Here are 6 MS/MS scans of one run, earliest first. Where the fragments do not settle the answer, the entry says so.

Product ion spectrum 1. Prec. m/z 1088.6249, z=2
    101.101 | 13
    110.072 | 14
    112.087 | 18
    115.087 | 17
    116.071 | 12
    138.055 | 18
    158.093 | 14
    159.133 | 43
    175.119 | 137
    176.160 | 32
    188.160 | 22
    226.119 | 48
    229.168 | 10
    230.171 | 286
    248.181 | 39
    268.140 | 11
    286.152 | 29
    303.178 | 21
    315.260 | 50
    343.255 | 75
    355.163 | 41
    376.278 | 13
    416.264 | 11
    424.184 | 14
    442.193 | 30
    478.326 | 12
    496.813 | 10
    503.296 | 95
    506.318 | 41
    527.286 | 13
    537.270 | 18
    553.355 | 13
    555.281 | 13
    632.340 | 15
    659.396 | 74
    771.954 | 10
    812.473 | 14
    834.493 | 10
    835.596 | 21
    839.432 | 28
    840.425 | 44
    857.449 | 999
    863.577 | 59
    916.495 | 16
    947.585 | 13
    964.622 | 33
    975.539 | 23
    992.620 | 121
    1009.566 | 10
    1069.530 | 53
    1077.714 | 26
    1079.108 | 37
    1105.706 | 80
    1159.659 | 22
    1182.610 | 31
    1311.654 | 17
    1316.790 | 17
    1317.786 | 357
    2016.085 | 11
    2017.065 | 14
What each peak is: y1 +R 175.119, y2 +Q 303.178, y3 +I 416.264, y4 +S 503.296, y5 +E 632.340, y7 +PQ 857.449, y9 +PD 1069.530, y10 +L 1182.610, y11 +E 1311.654, y13++ +YK[TMT6plex] 916.495, b1 +[TMT6plex]-L 343.255, b2 +Y 506.318, b3 +K[TMT6plex] 863.577, b4 +E 992.620, b5 +L 1105.706, b7 +PD 1317.786, b7++ 659.396, b9++ +PQ 771.954, y1-NH3 158.093, y2-NH3 286.152, y7-H2O 839.432, y7-NH3 840.425, a1 315.260, a2 478.326, a4 964.622, a5 1077.714, precursor-NH3++ 1079.108, internal PQ 226.119, internal PQE 355.163, internal PQES 442.193, internal PQESI 555.281, R-NH3 immonium 112.087, whole tag 230.171
Suggested sequence: [TMT6plex]-LYK[TMT6plex]ELPDPQESIQR with an M+2 precursor (prob. 0.99)
Explained intensity: 86%

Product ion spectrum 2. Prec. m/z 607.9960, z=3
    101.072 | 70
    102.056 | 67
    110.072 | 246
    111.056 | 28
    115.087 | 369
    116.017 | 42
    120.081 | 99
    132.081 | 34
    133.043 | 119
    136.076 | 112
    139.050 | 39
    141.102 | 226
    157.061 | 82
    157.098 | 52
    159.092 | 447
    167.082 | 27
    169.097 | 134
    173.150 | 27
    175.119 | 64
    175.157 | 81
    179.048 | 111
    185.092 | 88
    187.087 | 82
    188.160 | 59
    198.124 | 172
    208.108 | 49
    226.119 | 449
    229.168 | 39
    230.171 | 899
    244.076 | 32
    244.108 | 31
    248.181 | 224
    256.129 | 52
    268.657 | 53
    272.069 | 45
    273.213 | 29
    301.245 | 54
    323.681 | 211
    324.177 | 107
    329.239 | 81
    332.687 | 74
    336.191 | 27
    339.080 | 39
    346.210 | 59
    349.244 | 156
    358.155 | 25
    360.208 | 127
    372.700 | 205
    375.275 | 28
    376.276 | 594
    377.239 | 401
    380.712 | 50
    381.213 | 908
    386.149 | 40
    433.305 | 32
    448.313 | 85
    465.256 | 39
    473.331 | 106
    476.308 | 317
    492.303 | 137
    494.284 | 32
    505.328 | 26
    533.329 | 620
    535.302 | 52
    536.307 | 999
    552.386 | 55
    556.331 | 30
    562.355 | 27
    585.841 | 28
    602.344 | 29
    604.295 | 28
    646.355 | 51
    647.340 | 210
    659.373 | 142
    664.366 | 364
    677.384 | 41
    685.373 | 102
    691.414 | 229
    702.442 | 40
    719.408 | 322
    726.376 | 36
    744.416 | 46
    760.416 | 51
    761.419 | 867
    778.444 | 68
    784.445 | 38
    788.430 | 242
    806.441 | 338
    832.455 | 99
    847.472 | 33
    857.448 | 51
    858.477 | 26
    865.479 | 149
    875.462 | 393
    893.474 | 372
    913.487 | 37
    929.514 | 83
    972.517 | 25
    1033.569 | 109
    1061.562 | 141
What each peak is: y1 +K[TMT6plex] 376.276, y2 +C[Carbamidomethyl] 536.307, y2++ 268.657, y3 +Q 664.366, y3++ 332.687, y4 +P 761.419, y4++ 381.213, y5 +A 832.455, y6 +P 929.514, y6++ 465.256, b1 +[TMT6plex]-F 377.239, b2 +V 476.308, b3 +G 533.329, b4 +W 719.408, b5 +S 806.441, b6 +S 893.474, b8 +PA 1061.562, y3-H2O 646.355, y3-NH3 647.340, y4-NH3++ 372.700, b5-H2O 788.430, b6-H2O 875.462, b7-H2O 972.517, a1 349.244, a2 448.313, a4 691.414, a5 778.444, a6 865.479, a8 1033.569, internal PA-CO 141.102, internal VG 157.098, internal SP-H2O 167.082, internal PA 169.097, internal SP 185.092, internal PQ-CO 198.124, internal PQ 226.119, internal GW 244.108, internal SPA 256.129, internal PQC[Carbamidomethyl] 386.149, Q immonium 101.072, F immonium 120.081, C(cam) immonium 133.043, W immonium 159.092, whole tag 230.171
Suggested sequence: [TMT6plex]-FVGWSSPAPQC[Carbamidomethyl]K[TMT6plex] (prob. 0.75)

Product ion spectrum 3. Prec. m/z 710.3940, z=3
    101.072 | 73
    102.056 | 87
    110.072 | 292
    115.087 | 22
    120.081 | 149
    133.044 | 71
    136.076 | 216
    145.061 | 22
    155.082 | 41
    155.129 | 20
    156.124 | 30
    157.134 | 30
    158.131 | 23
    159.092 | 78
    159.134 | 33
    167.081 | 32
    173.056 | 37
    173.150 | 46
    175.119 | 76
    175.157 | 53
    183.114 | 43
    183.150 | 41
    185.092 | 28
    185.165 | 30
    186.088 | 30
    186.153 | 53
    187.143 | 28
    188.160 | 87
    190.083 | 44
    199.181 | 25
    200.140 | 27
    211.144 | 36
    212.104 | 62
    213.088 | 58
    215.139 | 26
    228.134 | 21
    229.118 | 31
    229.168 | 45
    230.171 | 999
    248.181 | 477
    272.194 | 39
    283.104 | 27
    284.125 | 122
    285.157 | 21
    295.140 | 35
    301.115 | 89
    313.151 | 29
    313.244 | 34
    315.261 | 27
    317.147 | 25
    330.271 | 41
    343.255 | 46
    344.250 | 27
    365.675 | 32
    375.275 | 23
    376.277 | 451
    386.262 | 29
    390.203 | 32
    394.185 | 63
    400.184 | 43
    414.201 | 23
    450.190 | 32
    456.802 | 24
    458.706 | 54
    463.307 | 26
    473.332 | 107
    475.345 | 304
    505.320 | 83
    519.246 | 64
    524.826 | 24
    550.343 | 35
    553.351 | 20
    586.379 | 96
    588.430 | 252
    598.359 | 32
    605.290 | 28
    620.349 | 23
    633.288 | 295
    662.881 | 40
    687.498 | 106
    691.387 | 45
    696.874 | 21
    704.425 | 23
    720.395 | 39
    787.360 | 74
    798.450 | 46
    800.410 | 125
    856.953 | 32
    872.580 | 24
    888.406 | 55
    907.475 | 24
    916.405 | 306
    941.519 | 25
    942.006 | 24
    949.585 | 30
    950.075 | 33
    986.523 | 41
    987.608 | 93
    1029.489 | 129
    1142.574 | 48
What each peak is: y1 +K[TMT6plex] 376.277, y2 +V 475.345, y3 +I 588.430, y4 +V 687.498, y4++ 344.250, y6 +GQ 872.580, y7 +N[Deamidated] 987.608, b1 +[TMT6plex]-C[Carbamidomethyl] 390.203, b2 +E 519.246, b3 +N 633.288, b5 +PG 787.360, b6 +E 916.405, b7 +L 1029.489, b8 +L 1142.574, a3 605.290, a6 888.406, internal PGE 284.125, internal GQV 285.157, internal N[Deamidated]GQ 301.115, internal N[Deamidated]GQV 400.184, internal LN[Deamidated]GQ 414.201, Q immonium 101.072, E immonium 102.056, C(cam) immonium 133.044, whole tag 230.171
Suggested sequence: [TMT6plex]-C[Carbamidomethyl]ENPGELLN[Deamidated]GQVIVK[TMT6plex] (prob. 0.90)
Explained intensity: 49%

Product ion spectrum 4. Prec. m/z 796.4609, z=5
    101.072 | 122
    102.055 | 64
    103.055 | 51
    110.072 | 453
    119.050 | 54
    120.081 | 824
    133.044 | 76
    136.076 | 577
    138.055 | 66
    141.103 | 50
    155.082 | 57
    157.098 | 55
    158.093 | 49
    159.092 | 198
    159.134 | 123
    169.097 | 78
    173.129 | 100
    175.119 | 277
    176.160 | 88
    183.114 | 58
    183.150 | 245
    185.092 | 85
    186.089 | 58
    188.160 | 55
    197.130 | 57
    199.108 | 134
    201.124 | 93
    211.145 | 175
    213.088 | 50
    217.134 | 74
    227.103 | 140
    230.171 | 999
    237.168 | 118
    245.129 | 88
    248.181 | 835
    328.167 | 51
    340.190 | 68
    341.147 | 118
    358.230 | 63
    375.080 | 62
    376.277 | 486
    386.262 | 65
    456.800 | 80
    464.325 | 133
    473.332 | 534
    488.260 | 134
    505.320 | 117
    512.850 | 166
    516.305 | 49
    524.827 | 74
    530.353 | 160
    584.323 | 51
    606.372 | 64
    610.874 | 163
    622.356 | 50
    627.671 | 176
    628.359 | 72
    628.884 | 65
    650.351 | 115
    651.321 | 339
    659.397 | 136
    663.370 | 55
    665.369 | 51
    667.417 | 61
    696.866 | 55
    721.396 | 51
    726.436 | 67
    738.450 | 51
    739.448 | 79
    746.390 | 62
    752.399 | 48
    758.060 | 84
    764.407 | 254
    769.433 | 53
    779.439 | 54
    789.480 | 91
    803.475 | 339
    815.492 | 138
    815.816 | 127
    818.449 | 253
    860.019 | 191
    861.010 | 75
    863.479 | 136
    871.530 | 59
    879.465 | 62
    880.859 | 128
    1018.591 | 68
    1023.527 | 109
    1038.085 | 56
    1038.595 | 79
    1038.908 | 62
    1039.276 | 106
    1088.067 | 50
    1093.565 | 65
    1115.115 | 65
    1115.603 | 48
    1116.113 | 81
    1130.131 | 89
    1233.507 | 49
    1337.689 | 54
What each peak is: y1 +R 175.119, y4 +NAQ 488.260, y5 +Y 651.321, y9 1093.565, y11 +PF 1337.689, y16++ 1038.085, y17+++ +S 721.396, y18++ +P 1130.131, b1 +[TMT6plex]-Q 358.230, b3 +SA 516.305, b4 +F 663.370, b5 +T 764.407, b6 +V 863.479, b7++ +K[TMT6plex] 610.874, b8++ +L 667.417, b10++ +SG 739.448, b11++ +Q 803.475, b12++ +L 860.019, b17+++ 815.492, b19+++ +PV 880.859, y1-NH3 158.093, internal PSPSK[TMT6plex] 726.436, Q immonium 101.072, E immonium 102.055, F immonium 120.081, Y immonium 136.076, whole tag 230.171, y16++ iso1 1038.595
Suggested sequence: [TMT6plex]-QSAFTVK[TMT6plex]LSGQLPSPSK[TMT6plex]PVPFTEVLYNAQR with an M+1 precursor (prob. 0.99)
Explained intensity: 40%

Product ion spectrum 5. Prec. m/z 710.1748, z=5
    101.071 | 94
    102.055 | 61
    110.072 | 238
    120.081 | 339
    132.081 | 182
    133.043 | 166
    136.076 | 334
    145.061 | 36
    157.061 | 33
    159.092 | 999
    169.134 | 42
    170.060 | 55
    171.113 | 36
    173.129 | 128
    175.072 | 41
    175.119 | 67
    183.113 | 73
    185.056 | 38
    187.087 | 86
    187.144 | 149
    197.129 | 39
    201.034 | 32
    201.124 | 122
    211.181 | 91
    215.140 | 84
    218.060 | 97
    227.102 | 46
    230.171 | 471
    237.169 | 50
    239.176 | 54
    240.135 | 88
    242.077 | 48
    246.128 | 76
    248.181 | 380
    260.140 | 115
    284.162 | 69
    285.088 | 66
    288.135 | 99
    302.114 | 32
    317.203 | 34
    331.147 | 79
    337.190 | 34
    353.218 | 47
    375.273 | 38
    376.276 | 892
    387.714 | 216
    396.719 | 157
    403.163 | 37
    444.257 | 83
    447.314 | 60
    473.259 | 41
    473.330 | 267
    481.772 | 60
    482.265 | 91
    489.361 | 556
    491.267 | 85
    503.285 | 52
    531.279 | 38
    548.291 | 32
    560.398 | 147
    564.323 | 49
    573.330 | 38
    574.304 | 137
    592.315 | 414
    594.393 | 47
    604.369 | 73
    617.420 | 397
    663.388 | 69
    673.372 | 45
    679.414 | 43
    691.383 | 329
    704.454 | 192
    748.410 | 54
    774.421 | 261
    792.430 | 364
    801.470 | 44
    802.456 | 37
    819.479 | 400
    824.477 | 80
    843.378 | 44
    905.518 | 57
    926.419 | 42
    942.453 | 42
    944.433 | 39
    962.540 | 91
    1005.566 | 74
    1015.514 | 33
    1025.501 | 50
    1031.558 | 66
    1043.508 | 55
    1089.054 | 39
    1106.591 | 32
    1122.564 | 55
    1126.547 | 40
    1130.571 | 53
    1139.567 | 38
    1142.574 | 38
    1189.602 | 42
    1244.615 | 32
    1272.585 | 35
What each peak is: y1 +K[TMT6plex] 376.276, y2 +L 489.361, y3 +A 560.398, y4 +G 617.420, y5 +S 704.454, y6 +N[Deamidated] 819.479, y7 +W 1005.566, y7++ 503.285, b1 +[TMT6plex]-S 317.203, b3 +SS 491.267, b4 +T 592.315, b5 +V 691.383, b6 +T 792.430, b7 +L 905.518, b8 +G 962.540, b9 +C[Carbamidomethyl] 1122.564, y6-H2O 801.470, y6-NH3 802.456, b3-H2O 473.259, b4-H2O 574.304, b5-H2O 673.372, b6-H2O 774.421, a4 564.323, a5 663.388, internal SG 145.061, internal SS-H2O 157.061, internal PV-CO 169.134, internal LG 171.113, internal TV-CO 173.129, internal SS 175.072, internal TV-H2O 183.113, internal TL-CO 187.144, internal PV 197.129, internal TV 201.124, internal TL 215.140, internal GC[Carbamidomethyl] 218.060, internal PE 227.102, internal TW-CO 260.140, internal TW 288.135, internal WN[Deamidated] 302.114, internal TWN[Deamidated] 403.163, E immonium 102.055, C(cam) immonium 133.043, Y immonium 136.076, W immonium 159.092, whole tag 230.171
Suggested sequence: [TMT6plex]-SSSTVTLGC[Carbamidomethyl]LVSSYM[Oxidation]PEPVTVTWN[Deamidated]SGALK[TMT6plex] (prob. 0.75); else [TMT6plex]-SSSTVTLGC[Carbamidomethyl]LVSSYMP[Oxidation]EPVTVTWN[Deamidated]SGALK[TMT6plex] (prob. 0.05); else [TMT6plex]-SSSTVTLGC[Carbamidomethyl]LVSSYMPEP[Oxidation]VTVTWN[Deamidated]SGALK[TMT6plex] (prob. 0.05)
Positional isomers that this scan does not fully resolve.

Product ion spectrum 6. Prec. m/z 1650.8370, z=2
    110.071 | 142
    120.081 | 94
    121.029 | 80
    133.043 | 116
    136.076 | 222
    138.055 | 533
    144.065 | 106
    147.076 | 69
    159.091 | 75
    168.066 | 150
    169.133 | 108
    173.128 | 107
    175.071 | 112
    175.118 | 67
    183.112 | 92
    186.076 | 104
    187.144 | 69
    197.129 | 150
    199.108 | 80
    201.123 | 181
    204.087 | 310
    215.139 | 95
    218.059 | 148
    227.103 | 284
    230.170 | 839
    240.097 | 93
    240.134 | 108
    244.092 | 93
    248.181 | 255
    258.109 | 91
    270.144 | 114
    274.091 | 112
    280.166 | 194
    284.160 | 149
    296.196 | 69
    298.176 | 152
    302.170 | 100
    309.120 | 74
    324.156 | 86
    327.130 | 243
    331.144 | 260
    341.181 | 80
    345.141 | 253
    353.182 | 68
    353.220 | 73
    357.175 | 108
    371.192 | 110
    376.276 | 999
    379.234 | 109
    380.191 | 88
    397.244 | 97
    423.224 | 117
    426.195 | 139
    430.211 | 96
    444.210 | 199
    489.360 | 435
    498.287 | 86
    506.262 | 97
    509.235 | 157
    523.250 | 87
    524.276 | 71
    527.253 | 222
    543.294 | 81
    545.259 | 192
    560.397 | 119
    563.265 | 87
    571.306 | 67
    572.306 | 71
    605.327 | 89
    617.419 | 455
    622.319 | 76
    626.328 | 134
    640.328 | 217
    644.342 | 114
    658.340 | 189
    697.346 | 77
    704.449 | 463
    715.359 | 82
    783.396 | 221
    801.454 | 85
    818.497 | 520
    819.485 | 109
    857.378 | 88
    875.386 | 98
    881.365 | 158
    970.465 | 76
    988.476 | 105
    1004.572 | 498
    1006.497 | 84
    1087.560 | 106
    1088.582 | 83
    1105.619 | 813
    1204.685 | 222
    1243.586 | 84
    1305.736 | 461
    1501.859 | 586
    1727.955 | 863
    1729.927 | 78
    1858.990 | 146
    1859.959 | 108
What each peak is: y1 +K[TMT6plex] 376.276, y2 +L 489.360, y3 +A 560.397, y4 +G 617.419, y5 +S 704.449, y6 +N 818.497, y7 +W 1004.572, y8 +T 1105.619, y9 +V 1204.685, y10 +T 1305.736, y12 +PV 1501.859, y14 +PE 1727.955, y15 +M 1858.990, b2 +SS 175.071, b6 563.265, b3-H2O 244.092, b4-H2O 345.141, b5-H2O 444.210, b6-H2O 545.259, b7-H2O 658.340, b8-H2O 715.359, b9-H2O 875.386, b10-H2O 988.476, a2 147.076, internal PV-CO 169.133, internal TV-CO 173.128, internal TV-H2O 183.112, internal TL-CO 187.144, internal PV 197.129, internal PE-CO 199.108, internal TV 201.123, internal TL 215.139, internal GC[Carbamidomethyl] 218.059, internal PE 227.103, internal PVT-H2O 280.166, internal TVT-H2O 284.160, internal PVT 298.176, internal TVT 302.170, internal PEP 324.156, internal LGC[Carbamidomethyl] 331.144, internal PVTV 397.244, internal PEPV 423.224, internal GC[Carbamidomethyl]LV 430.211, C(cam) immonium 133.043, Y immonium 136.076, W immonium 159.091, whole tag 230.170
Suggested sequence: SSSTVTLGC[Carbamidomethyl]LVSSYMPEPVTVTWNSGALK[TMT6plex] (prob. 0.99)
Explained intensity: 65%

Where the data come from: Species of origin: Bos taurus. Sample details: material: serum. The protease used was trypsin. The mass spectrometer used for acquisition was Q Exactive.